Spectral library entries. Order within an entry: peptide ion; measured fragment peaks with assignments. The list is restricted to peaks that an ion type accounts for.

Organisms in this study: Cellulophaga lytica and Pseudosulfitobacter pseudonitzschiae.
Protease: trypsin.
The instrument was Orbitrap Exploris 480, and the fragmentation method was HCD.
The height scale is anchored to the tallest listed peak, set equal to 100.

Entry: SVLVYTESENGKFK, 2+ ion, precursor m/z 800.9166
	136.08/6 = Imm-Y
	159.11/23 = a2
	185.17/11 = internal VL-CO
	187.11/43 = b2
	213.16/8 = internal VL
	294.18/6 = y2
	300.19/72 = b3
	399.26/19 = b4
	479.30/5 = y4
	592.78/5 = y10-H2O^2
	601.79/14 = y10^2
	651.32/12 = y11^2
	707.86/14 = y12^2
	722.39/5 = y6
	809.42/21 = y7
	938.46/20 = y8
	1039.51/55 = y9
	1184.56/7 = y10-H2O
	1202.57/100 = y10
	1301.64/29 = y11
	1414.72/11 = y12
P(correct): 99%